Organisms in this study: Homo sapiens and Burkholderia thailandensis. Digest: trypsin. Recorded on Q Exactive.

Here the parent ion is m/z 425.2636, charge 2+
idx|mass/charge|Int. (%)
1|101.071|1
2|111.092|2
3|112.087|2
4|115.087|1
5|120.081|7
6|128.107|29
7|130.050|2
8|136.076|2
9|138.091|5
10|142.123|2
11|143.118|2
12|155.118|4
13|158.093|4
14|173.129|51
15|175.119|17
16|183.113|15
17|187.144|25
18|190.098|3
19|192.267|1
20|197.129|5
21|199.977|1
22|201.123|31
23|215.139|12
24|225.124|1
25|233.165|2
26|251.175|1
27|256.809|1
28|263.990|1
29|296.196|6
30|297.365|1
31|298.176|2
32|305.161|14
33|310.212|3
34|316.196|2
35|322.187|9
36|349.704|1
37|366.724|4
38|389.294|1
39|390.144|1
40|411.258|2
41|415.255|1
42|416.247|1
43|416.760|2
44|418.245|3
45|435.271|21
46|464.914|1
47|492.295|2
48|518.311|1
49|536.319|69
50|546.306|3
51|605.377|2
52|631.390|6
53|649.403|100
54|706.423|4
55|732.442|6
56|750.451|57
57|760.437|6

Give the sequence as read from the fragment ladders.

In neutral form, the 2+ precursor at m/z 425.2636 has a mass of 848.513 Da.

For the y series, read from the C-terminus and start from water plus a proton (19.018):
y1 175.119: +156.101 = R
y2 322.187: +147.068 = F
y3 435.271: +113.084 = L/I
y4 536.319: +101.048 = T
y5 649.403: +113.084 = L/I
y6 750.451: +101.048 = T
Subtracting the last y ion from MH+: 99.07 = V

Start at 1.007 (a proton) and follow the b series from the N-terminus:
b2 201.123: +200.116 = a gap that could be L/I + S, or T + V
b4 415.255: +214.132 = a gap that could be L/I + T
Taking water and the last b ion from MH+ leaves 416.25 = unidentified residues

Peptide match VTLTIFR; calc. mass 848.512 Da. The ladders do not distinguish L from I.

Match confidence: 99%
Assignments:
- imm(R-17), 112.087
- imm(F), 120.081
- y1-17, 158.093
- a2, 173.129
- y1, 175.119
- b2-18, 183.113
- internal TL-28, 187.144
- internal TL-18, 197.129
- b2, 201.123
- internal TL, 215.139
- b3-18, 296.196
- y2-17, 305.161
- y5-18^2, 316.196
- y2, 322.187
- y6-18^2, 366.724
- b4, 415.255
- y3-17, 418.245
- y3, 435.271
- y4-18, 518.311
- y4, 536.319
- y5-18, 631.390
- y5, 649.403
- y6-18, 732.442
- y6, 750.451